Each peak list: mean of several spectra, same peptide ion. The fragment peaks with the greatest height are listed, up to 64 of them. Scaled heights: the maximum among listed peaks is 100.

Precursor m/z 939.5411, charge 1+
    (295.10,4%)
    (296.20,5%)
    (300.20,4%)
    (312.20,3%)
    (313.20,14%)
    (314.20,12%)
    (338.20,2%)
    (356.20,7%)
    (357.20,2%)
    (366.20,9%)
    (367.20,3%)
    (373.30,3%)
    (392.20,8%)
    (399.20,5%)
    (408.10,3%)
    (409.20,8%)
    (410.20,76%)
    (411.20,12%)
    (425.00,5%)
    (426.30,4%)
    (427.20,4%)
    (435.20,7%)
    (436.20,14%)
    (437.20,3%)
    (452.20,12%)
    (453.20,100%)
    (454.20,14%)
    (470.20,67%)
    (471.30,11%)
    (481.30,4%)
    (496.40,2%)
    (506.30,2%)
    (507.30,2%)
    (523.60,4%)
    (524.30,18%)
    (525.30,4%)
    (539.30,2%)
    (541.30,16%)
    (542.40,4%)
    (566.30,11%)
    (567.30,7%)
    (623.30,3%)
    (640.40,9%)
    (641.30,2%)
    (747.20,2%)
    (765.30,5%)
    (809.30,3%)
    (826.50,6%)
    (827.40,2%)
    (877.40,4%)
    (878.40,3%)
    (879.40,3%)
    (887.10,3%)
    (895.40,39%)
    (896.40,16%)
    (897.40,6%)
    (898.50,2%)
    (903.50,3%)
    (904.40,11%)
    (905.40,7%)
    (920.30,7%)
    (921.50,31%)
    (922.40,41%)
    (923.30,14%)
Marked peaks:
541.30,y5
640.40,y6 +V
524.30,y5-NH3
452.20,b4-H2O or y4-H2O
453.20,y4-NH3 or b4-NH3
470.20,y4 or b4
921.50,precursor-H2O
922.40,precursor-NH3
525.30,y5-NH3 M+1
542.40,y5 M+1
641.30,y6 M+1
Best candidate: LWVAPPTR
Est. probability: 99%
Modified residues: none | Elemental formula: C45H70N12O10 | Theoretical neutral mass: 938.5338 Da | Share of listed intensity explained: 42% | Backbone bonds with an ion: 2 of 7 | Species: Escherichia coli

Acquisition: The sample comes from Escherichia coli. Dissociation method: CID. Fragment tolerance: 0.5 m/z.